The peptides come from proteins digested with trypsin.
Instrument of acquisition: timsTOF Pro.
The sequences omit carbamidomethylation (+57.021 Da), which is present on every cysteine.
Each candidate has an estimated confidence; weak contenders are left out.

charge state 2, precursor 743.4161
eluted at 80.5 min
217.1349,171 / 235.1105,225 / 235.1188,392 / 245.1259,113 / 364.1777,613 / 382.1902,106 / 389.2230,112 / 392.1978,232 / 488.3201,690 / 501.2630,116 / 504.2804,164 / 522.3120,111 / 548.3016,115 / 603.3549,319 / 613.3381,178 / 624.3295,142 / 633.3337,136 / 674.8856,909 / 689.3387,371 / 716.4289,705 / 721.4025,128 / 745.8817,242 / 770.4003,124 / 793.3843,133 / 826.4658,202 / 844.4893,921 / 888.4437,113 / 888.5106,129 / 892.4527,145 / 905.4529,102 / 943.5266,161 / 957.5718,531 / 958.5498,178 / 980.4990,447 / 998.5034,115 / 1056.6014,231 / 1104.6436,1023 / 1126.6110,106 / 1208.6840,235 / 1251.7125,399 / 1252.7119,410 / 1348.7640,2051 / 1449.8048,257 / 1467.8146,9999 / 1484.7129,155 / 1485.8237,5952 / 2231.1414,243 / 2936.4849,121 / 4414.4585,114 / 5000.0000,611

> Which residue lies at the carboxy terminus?
R = arginine.

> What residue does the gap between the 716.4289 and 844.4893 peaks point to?
That is a gap of 128.0604, so it matches glutamine (Q) (residue mass 128.0586).

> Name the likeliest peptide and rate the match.
HPFFLQLDSLIR [99%]

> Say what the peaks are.
235.1188: b2
364.1777: b3-H2O
382.1902: b3
392.1978: int PFF
488.3201: y4
624.3295: b5-H2O
674.8856: y11^2
716.4289: y6
770.4003: b6
844.4893: y7
957.5718: y8
980.4990: b8-H2O
998.5034: b8
1104.6436: y9
1251.7125: y10
1252.7119: y10 M+1
1348.7640: y11
1485.8237: precursor

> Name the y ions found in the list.
y4, y6, y7, y8, y9, y10 and y11.

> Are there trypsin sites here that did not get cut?
Zero missed sites.

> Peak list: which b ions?
b2, b3, b6 and b8.